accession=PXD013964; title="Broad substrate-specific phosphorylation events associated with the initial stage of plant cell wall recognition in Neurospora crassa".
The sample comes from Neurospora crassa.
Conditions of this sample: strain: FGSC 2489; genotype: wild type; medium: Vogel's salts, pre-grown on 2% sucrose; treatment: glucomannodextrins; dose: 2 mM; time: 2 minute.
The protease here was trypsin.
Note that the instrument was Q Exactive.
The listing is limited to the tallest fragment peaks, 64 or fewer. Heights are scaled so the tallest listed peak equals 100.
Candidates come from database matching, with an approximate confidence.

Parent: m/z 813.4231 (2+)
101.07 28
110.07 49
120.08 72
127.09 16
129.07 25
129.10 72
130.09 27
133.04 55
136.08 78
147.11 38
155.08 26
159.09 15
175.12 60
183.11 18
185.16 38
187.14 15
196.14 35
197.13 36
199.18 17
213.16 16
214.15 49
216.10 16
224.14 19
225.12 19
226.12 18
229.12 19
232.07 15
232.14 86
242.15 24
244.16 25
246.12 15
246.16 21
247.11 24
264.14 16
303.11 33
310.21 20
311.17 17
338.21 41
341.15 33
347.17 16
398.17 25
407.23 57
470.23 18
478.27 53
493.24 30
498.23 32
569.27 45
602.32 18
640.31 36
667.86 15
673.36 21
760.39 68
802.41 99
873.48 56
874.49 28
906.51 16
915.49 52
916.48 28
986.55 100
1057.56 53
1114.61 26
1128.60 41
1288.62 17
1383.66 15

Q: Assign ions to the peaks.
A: 147.11 (y1), 802.41 (y7), 915.49 (y8), 1057.56 (y10), 1128.60 (y11), 1288.62 (y12), 225.12 (b2), 338.21 (b3), 498.23 (b4), 569.27 (b5), 640.31 (b6), 129.10 (y1-H2O), 130.09 (y1-NH3), 470.23 (y4-H2O), 197.13 (a2), 310.21 (a3), 242.15 (internal AIG), 303.11 (internal C[Carbamidomethyl]AA), 101.07 (immonium Q), 133.04 (immonium C(cam))

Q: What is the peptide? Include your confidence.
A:
1) [Gln->pyro-Glu]-QLIC[Carbamidomethyl]AAAIGTRPEDK (confidence 99%)

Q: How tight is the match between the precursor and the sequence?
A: Theoretical m/z 813.4194; mass error +4.5 ppm.